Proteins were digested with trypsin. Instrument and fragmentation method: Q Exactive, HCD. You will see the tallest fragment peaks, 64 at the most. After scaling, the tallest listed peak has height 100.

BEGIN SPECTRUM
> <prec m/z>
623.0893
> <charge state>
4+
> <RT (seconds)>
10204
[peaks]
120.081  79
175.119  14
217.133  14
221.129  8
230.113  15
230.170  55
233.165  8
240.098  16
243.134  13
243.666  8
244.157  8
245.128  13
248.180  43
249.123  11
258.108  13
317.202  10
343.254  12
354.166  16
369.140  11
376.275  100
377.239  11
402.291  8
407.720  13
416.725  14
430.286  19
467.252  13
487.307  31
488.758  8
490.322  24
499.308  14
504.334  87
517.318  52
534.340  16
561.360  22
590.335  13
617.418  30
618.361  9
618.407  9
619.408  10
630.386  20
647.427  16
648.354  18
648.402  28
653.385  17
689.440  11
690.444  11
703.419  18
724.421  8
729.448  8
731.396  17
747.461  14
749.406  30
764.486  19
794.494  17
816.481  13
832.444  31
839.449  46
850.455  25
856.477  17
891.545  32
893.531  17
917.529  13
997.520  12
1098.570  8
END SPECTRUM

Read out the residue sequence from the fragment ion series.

Precursor record: m/z 623.0893 | charge 4+ | neutral mass 2488.328 Da.

Stepping through the y ions from the C-terminus, beginning from water plus a proton (19.018):
y1 376.275: +357.257 = K(+229.16)
y2 504.334: +128.059 = Q
y3 617.418: +113.084 = L/I
y4 764.486: +147.068 = F
y5 893.531: +129.045 = E
Difference between MH+ and the last y ion: 1595.80 = an unassigned stretch

b ladder as read from the N-terminus, with a proton (1.007) as the base:
b1 317.202: +316.195 = S with the terminal +229.16
b2 430.286: +113.084 = L/I
b3 517.318: +87.032 = S
b4 648.354: +131.036 = M
b5 749.406: +101.052 = T
b6 850.455: +101.049 = T
b7 997.520: +147.065 = F
b8 1098.570: +101.050 = T

Across the two ladders, b 1098.570 to the complement of y 893.531: 498.24 = an unassigned stretch

Result: (+229.16)-SLSMTTFT[498.24]EFLQK(+229.16), incomplete where a mass is shown. Any L could be I.

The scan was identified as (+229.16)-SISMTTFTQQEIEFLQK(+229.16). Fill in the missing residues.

QQEI weighs 498.244, for the gap of 498.24.
The peptide's calculated mass is 2488.329 Da.

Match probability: 99%
Annotation:
  120.081 immonium F
  221.129 int. TF-CO
  230.113 int. TQ
  230.170 cleaved tag
  240.098 int. QE-H2O
  243.134 int. EI
  244.157 y2-NH3^2
  249.123 int. TF
  258.108 int. QE
  317.202 b1
  376.275 y1
  402.291 a2
  430.286 b2
  487.307 y2-NH3
  499.308 b3-H2O
  504.334 y2
  517.318 b3
  617.418 y3
  648.354 b4
  731.396 b5-H2O
  747.461 y4-NH3
  749.406 b5
  764.486 y4
  832.444 b6-H2O
  850.455 b6
  893.531 y5
  997.520 b7
  1098.570 b8